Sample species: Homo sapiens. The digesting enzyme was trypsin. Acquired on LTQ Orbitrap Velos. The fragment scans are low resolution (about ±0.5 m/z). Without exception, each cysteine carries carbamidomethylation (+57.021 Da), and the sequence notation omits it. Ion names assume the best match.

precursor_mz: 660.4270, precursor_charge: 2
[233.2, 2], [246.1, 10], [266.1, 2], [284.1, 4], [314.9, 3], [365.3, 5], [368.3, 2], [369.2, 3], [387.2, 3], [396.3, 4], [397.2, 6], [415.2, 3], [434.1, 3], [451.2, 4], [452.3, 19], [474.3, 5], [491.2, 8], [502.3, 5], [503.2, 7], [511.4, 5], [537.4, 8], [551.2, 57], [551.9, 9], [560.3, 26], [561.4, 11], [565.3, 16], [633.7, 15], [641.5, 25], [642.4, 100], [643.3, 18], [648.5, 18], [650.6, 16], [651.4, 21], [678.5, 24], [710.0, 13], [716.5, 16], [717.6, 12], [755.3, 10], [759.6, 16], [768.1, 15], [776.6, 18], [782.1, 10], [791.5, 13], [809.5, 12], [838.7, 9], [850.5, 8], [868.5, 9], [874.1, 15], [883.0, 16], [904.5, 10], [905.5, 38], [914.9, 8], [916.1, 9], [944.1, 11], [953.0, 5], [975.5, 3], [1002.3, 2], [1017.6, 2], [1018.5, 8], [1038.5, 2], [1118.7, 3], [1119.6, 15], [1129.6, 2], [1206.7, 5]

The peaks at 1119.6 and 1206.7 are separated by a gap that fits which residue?
That is a gap of 87.1, so it matches serine (S) (residue mass 87.0).

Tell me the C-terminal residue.
It is lysine (K).

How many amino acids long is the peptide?
It has 12 residues.

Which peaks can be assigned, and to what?
y3 +TLK(+4.03) = 365.3, y4 +S = 452.3, y5 +L = 565.3, y6 +L = 678.5, y7 +I = 791.5, y7^2 = 396.3, y8 +N = 905.5, y9 +I = 1018.5, y10 +T = 1119.6, y10^2 = 560.3, y11 +S = 1206.7, b4 = 415.2, b6 +NI = 642.4, b7 +L = 755.3, b8 +L = 868.5, y2-H2O = 246.1, y10-H2O^2 = 551.2, b3-H2O = 284.1, b4-H2O = 397.2, b8-H2O = 850.5, b10-H2O = 1038.5, a4 = 387.2, prec-H2O^2 = 651.4, b6+i = 643.3

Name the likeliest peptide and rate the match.
1) ISTINILLSTLK(+4.03) - very strong, 99%

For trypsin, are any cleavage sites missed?
No missed sites.